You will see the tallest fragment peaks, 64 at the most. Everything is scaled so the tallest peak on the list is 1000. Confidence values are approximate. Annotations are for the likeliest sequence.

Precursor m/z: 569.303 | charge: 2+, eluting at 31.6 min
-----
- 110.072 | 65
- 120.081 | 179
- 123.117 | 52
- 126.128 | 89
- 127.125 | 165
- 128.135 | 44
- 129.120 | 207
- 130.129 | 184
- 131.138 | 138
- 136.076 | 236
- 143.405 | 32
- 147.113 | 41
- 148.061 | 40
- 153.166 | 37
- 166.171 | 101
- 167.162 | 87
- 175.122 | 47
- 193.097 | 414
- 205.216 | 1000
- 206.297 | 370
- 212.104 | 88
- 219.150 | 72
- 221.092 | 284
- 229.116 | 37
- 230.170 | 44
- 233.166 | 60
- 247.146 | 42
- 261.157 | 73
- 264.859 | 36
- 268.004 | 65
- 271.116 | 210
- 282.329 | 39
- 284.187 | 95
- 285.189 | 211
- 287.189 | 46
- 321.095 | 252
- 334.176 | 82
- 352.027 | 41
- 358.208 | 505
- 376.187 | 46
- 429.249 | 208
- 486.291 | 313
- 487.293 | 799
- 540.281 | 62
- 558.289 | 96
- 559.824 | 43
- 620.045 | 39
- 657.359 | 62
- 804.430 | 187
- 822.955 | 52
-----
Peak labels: {"y1+": 147.113, "y2+": 261.157, "y3+": 358.208, "y4+": 429.249, "y5+": 558.289, "y6+": 657.359, "y7+": 804.430, "b2+": 221.092, "b3+": 334.176, "y5-H2O+": 540.281, "a2+": 193.097, "int FVE": 376.187, "immonium F": 120.081, "immonium Y": 136.076}
Proposed sequence: GYIFVEAPNK
ID confidence: 99%
Mods: none
Calculated mass: 1136.5866 Da
Cleavages seen: 8 of 9
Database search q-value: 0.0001
Protein: Transcription elongation factor Spt5 (spt5, Q8TZK1)
Position in protein: 44-53
Observed mass: 1136.591 Da
Order not shown by the fragments: G1-Y2

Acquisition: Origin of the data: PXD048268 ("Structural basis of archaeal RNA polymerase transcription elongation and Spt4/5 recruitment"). The material is from Pyrococcus furiosus. Sample conditions: material: His-tag affinity eluate from cell lysate; genotype: His-tagged rpoD (RNA polymerase subunit D); treatment: pulldown bait: His-tagged RNA polymerase; time: 12 hours growth; medium: half-strength SME with yeast extract, peptone, pyruvate; setting: 95 °C, anaerobic. Digested with trypsin. The experiment used Q Exactive HF as its mass spectrometer.